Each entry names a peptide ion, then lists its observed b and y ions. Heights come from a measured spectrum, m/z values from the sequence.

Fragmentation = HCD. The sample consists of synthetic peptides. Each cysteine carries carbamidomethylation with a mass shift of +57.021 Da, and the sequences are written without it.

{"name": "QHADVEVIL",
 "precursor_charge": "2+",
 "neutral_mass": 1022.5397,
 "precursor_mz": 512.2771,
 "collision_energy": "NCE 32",
 "mz_values": [779.368,680.300,245.186,132.102,551.257,266.125,892.452,337.162,452.189,340.654,390.188,276.132],
 "intensity_values": [100.0,99.1,37.0,27.8,20.9,10.8,8.6,8.4,7.5,6.1,2.3,0.6],
 "annotation": ["b7","b6","y2","y1","b5","b2","b8","b3","b4","b6++","b7++","b5++"]}

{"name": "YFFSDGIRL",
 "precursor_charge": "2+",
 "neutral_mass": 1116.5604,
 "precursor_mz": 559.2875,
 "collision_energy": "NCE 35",
 "mz_values": [807.436,660.367,458.309,954.504,311.139,573.336,288.203,401.287,404.222,132.102],
 "intensity_values": [100.0,42.0,34.8,18.6,18.0,10.6,2.6,1.0,0.6,0.5],
 "annotation": ["y7","y6","y4","y8","b2","y5","y2","y3","y7++","y1"]}

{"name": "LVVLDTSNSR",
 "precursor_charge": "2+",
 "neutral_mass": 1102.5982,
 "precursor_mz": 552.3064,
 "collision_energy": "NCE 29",
 "mz_values": [213.160,891.453,679.301,792.385,312.228,463.226,564.274,175.119,446.230,495.764,990.521],
 "intensity_values": [100.0,89.5,75.7,61.9,37.9,26.3,23.6,15.8,13.4,12.0,6.5],
 "annotation": ["b2","y8","y6","y7","b3","y4","y5","y1","y8++","y9++","y9"]}

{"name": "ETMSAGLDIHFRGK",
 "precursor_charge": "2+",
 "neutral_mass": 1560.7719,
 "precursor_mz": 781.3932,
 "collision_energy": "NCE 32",
 "mz_values": [1042.579,644.363,1200.648,757.447,872.474,1113.616,231.098,985.558,507.304,666.348,147.113,600.828,521.793,557.312,360.235,449.170,1331.689,204.134],
 "intensity_values": [100.0,74.2,64.0,56.3,53.7,43.2,37.0,35.9,34.1,34.0,30.0,27.2,27.0,21.9,12.7,9.6,8.9,5.9],
 "annotation": ["y9","y5","y11","y6","y7","y10","b2","y8","y4","y12++","y1","y11++","y9++","y10++","y3","b4","y12","y2"]}

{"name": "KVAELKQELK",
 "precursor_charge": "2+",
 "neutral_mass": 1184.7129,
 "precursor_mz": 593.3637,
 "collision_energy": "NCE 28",
 "mz_values": [958.557,1057.625,529.316,926.531,260.197,479.782,758.477,1039.615,887.520,645.393,147.113,228.171,517.298,541.334,520.311,299.208,428.250,669.429,463.769,389.239,797.488],
 "intensity_values": [100.0,40.2,25.8,21.8,21.5,19.0,18.5,17.7,16.7,13.1,12.3,9.8,9.7,8.9,7.1,5.2,4.6,4.5,3.4,2.9,1.7],
 "annotation": ["y8","y9","y9++","b8","y2","y8++","y6","b9","y7","y5","y1","b2","y4","b5","b9++","b3","b4","b6","b8++","y3","b7"]}